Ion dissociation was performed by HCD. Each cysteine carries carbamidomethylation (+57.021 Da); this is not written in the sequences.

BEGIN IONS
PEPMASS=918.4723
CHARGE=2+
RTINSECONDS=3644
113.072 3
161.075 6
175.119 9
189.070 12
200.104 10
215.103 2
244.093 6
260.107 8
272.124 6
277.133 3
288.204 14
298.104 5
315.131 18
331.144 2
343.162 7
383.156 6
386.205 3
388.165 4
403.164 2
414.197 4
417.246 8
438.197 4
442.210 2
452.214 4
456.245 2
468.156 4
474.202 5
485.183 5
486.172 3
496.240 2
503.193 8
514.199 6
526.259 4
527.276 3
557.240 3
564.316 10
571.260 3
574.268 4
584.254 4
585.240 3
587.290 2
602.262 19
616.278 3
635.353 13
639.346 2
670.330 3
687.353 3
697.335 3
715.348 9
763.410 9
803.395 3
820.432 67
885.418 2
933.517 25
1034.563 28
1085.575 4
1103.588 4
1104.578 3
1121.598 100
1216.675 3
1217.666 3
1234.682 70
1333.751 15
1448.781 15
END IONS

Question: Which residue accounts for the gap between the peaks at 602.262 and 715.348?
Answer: Subtraction gives 113.086, which matches the residue mass of leucine or isoleucine (L/I) (113.084).

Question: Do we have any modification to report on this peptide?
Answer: Nope.

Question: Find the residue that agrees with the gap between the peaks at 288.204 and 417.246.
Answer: The separation is 129.042, consistent with glutamate (E) at residue mass 129.043.

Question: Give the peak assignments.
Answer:
y10: 1121.598
y11: 1234.682
y7: 820.432
y9: 1034.563
y8: 933.517
b6: 602.262
internal AQD: 315.131
y12: 1333.751
y13: 1448.781
y2: 288.204
y5: 635.353
b2: 189.070
y4: 564.316
internal AQ: 200.104
y1: 175.119
b7: 715.348
y6: 763.410
b5: 503.193
y3: 417.246
b3: 260.107
internal QDV: 343.162
internal QD: 244.093
a2: 161.075
b5-H2O: 485.183
internal AQDV: 414.197
a6: 574.268
b6-H2O: 584.254
b4: 388.165
y10-H2O: 1103.588
b7-H2O: 697.335
a7: 687.353
y10-NH3: 1104.578
y11-NH3: 1217.666
b6-NH3: 585.240
y11-H2O: 1216.675
internal MAQ: 331.144
b9-H2O: 885.418
internal QDVI: 456.245
internal DV: 215.103

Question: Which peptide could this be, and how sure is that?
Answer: GMAQDVISTIGQAFELR (confidence 0.99)